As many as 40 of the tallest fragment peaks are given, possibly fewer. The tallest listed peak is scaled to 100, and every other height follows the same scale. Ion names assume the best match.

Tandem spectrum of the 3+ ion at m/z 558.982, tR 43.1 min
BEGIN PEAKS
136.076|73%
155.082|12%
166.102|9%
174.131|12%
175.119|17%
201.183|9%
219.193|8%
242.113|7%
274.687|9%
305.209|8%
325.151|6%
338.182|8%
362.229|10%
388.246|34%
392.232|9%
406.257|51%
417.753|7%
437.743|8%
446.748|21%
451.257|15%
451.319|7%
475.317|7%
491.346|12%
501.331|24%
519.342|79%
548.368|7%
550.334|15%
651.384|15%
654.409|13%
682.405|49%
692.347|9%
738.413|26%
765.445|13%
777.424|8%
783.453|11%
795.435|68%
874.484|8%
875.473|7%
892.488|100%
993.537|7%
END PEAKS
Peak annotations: 136.076 (Imm-Y), 155.082 (int PG), 175.119 (y1), 242.113 (int PGS), 338.182 (y2), 406.257 (b1), 437.743 (y8-H2O 2+), 446.748 (y8 2+), 491.346 (a2), 501.331 (b2-H2O), 519.342 (b2), 550.334 (y4), 651.384 (y5), 654.409 (a3), 682.405 (b3), 738.413 (y6), 765.445 (b4-H2O), 777.424 (y7-H2O), 783.453 (b4), 795.435 (y7), 874.484 (y8-H2O), 892.488 (y8), 993.537 (y9)
Rank 1: [iTRAQ8plex]-TIYTPGSTVLYR (confident, 99%)
Molecular formula: C70[13C]7H123N18[15N]O22
Theoretical neutral mass: 1673.9295 Da
Intensity explained: 79%
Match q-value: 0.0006
Source protein: Complement C3 (C3, Q2UVX4)
Residues: 136-147
Precursor neutral mass: 1673.924 Da

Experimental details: Taxon: Bos taurus. Experimental condition: material: serum; extract: abundant protein depletion (ProteoMiner), tryptic peptides. Proteolytic enzyme: trypsin. Fragmentation by HCD; spectra measured on LTQ Orbitrap.